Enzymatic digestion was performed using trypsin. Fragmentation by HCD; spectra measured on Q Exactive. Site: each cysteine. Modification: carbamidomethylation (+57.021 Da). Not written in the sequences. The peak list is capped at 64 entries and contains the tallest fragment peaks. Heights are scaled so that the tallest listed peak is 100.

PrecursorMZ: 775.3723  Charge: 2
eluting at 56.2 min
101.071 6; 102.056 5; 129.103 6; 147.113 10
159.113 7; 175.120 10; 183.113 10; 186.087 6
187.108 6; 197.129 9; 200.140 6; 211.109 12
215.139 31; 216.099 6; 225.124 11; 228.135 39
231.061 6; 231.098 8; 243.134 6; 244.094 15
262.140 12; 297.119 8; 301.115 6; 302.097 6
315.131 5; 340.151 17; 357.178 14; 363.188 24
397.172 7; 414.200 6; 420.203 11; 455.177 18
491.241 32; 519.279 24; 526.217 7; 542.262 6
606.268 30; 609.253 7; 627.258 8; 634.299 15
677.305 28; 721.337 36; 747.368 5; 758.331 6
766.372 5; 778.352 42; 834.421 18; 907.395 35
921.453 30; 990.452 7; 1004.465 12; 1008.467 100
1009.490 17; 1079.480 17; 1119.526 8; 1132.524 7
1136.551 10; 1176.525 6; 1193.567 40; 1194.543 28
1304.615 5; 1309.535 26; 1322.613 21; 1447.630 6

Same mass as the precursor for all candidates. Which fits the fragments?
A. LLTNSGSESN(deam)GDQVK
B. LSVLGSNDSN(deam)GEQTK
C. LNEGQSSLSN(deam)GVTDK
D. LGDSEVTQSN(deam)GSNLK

Option C, LNEGQSSLSN(deam)GVTDK.

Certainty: 99%
Labelled peaks: 101.071 = immonium Q | 102.056 = immonium E | 129.103 = y1-H2O | 147.113 = y1 | 186.087 = int GQ | 200.140 = a2 | 211.109 = b2-NH3 | 216.099 = int QS | 228.135 = b2 | 244.094 = int NE | 262.140 = y2 | 297.119 = int EGQ-H2O | 301.115 = int NEG | 315.131 = int EGQ | 340.151 = b3-NH3 | 357.178 = b3 | 363.188 = y3 | 397.172 = b4-NH3 | 414.200 = b4 | 519.279 = y5 | 542.262 = b5 | 721.337 = y7 | 766.372 = prec-H2O²⁺ | 834.421 = y8 | 921.453 = y9 | 1119.526 = y11-NH3 | 1136.551 = y11 | 1193.567 = y12 | 1322.613 = y13